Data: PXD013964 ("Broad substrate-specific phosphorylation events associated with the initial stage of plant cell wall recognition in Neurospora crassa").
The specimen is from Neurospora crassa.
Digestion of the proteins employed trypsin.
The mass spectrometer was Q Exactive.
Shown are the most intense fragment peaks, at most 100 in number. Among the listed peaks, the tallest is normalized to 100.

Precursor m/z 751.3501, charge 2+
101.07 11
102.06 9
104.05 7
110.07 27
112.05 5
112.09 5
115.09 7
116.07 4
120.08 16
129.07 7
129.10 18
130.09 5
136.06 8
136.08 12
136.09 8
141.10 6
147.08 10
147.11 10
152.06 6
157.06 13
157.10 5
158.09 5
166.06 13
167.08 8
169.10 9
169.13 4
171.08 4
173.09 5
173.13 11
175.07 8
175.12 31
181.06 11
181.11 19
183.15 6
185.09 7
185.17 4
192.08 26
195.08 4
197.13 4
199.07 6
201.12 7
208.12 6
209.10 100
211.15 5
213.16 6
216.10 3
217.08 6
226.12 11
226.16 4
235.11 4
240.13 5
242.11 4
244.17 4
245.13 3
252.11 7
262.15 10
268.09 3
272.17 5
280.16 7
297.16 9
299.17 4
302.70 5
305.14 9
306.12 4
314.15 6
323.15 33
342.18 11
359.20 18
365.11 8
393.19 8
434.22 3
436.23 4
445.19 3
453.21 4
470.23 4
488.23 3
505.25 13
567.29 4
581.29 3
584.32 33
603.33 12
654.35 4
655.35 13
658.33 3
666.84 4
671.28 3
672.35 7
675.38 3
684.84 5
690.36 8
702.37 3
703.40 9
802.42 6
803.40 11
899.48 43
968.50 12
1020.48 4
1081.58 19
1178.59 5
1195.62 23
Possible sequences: {"AHNLS[Phospho]PFAPQPSR": "99%"}
Modified residues: phosphorylation on S5 | Monoisotopic mass: 1500.6875 Da | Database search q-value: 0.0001 | Protein match: Uncharacterized protein (NCU05265, Q7S8C0) | Protein's organism: Neurospora crassa | Order taken from the database: A1-H2, P9-Q10
Peak labels: 175.12 [y1] | 262.15 [y2] | 359.20 [y3] | 584.32 [y5] | 655.35 [y6] | 802.42 [y7] | 899.48 [y8] | 209.10 [b2] | 323.15 [b3] | 436.23 [b4] | 158.09 [y1-17] | 245.13 [y2-17] | 342.18 [y3-17] | 567.29 [y5-17] | 968.50 [y9-98] | 1081.58 [y10-98] | 1195.62 [y11-98] | 666.84 [y12-98^2+] | 305.14 [b3-18] | 306.12 [b3-17] | 505.25 [b5-98] | 181.11 [a2] | 702.37 [parent-98^2+] | 141.10 [int AP-28] | 157.10 [int PS-28] | 167.08 [int PS-18] | 169.10 [int AP] | 185.09 [int PS] | 226.12 [int PQ] | 252.11 [int HN] | 297.16 [int APQ] | 101.07 [Q immonium] | 110.07 [H immonium] | 112.09 [R-17 immonium] | 120.08 [F immonium]